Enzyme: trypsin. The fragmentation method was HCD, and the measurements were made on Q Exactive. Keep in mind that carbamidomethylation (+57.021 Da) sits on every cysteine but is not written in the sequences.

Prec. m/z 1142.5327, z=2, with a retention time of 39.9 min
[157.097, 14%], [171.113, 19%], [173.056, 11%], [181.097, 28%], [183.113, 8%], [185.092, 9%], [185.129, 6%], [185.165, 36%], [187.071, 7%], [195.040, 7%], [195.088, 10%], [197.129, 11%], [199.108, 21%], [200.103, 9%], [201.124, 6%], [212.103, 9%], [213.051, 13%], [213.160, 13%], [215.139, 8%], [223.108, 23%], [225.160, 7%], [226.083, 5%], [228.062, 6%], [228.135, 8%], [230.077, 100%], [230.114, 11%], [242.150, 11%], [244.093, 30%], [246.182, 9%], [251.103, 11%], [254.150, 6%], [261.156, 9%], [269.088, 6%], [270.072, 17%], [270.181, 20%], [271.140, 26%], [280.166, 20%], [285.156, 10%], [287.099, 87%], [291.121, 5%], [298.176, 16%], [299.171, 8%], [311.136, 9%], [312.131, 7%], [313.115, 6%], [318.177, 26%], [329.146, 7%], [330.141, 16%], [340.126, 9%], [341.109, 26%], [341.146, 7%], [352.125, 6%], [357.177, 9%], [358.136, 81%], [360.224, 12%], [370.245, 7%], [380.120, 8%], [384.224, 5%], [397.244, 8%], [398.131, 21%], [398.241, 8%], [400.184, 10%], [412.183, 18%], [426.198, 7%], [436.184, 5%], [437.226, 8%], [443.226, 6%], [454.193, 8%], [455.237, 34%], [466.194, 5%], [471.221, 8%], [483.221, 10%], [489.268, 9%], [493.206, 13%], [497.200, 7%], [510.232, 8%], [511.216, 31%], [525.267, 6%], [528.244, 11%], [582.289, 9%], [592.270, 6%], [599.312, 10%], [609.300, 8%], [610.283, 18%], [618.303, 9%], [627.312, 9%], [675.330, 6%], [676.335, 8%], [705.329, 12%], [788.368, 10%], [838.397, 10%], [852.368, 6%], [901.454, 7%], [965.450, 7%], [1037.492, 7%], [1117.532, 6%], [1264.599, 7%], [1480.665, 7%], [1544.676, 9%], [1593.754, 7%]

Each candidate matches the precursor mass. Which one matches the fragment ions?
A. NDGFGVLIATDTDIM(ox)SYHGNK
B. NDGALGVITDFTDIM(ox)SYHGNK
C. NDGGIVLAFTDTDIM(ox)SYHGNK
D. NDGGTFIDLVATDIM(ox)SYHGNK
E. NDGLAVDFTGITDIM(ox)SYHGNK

B, i.e. NDGALGVITDFTDIM(ox)SYHGNK.

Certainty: 0.99
Peak labels: 261.16 is y_2 +NK, 318.18 is y_3 +G, 455.24 is y_4 +H, 618.30 is y_5 +Y, 705.33 is y_6 +S, 852.37 is y_7 +M(ox), 965.45 is y_8 +I, 1544.68 is y_13, 230.08 is b_2 +ND, 287.10 is b_3 +G, 358.14 is b_4 +A, 471.22 is b_5 +L, 528.24 is b_6 +G, 627.31 is b_7 +V, 437.23 is y_4-H2O, 788.37 is y_7-CH4SO, 901.45 is y_8-CH4SO, 1117.53 is y_10-CH4SO, 1264.60 is y_11-CH4SO, 1480.67 is y_13-CH4SO, 1593.75 is y_14-CH4SO, 213.05 is b_2-NH3, 269.09 is b_3-H2O, 270.07 is b_3-NH3, 340.13 is b_4-H2O, 341.11 is b_4-NH3, 454.19 is b_5-NH3, 510.23 is b_6-H2O, 511.22 is b_6-NH3, 609.30 is b_7-H2O, 610.28 is b_7-NH3, 330.14 is a_4, 443.23 is a_5, 599.31 is a_7, 157.10 is internal GV, 171.11 is internal LG, 173.06 is internal DG, 185.13 is internal AL, 185.17 is internal VI-CO, 195.09 is internal HG, 197.13 is internal IT-H2O, 213.16 is internal VI, 215.14 is internal IT, 223.11 is internal SY-CO, 242.15 is internal GAL, 244.09 is internal DGA, 251.10 is internal SY, 270.18 is internal LGV, 299.17 is internal GALG, 357.18 is internal DGAL